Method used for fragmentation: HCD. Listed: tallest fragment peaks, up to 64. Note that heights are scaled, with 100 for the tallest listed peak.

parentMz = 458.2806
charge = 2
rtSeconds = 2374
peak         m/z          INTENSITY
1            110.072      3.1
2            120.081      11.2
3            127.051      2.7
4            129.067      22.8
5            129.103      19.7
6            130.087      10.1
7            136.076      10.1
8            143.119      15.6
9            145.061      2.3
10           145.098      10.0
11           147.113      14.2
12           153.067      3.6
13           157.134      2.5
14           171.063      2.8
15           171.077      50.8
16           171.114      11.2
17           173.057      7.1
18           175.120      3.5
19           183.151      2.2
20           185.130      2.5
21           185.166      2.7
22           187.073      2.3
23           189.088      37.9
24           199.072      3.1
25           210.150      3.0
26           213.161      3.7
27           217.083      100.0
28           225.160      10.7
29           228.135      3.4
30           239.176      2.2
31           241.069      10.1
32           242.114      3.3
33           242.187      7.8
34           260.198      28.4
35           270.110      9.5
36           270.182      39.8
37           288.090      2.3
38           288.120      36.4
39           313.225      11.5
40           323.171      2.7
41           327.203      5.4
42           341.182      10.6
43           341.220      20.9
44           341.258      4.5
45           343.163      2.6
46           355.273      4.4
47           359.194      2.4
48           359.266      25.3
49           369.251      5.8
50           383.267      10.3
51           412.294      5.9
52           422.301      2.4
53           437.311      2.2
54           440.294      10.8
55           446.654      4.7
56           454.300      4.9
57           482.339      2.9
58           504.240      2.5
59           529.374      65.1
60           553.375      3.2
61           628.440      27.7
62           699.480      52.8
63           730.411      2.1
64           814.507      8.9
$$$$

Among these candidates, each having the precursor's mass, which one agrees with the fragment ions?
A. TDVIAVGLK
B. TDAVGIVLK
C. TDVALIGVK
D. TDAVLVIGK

Choice B (TDAVGIVLK).

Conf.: high, 99%
Fragment ions:
- y1-H2O, 129.103
- y1-NH3, 130.087
- int(AV-CO), 143.119
- y1, 147.113
- int(AV), 171.114
- int(IV-CO), 185.166
- int(DA), 187.073
- a2, 189.088
- b2-H2O, 199.072
- int(IV), 213.161
- b2, 217.083
- int(AVG), 228.135
- y2-H2O, 242.187
- y2, 260.198
- b3-H2O, 270.110
- int(VGI), 270.182
- b3, 288.120
- int(AVGI), 341.220
- y3-H2O, 341.258
- int(DAVG), 343.163
- y3, 359.266
- int(VGIV), 369.251
- int(GIVL), 383.267
- y5, 529.374
- y6, 628.440
- y7, 699.480
- y8, 814.507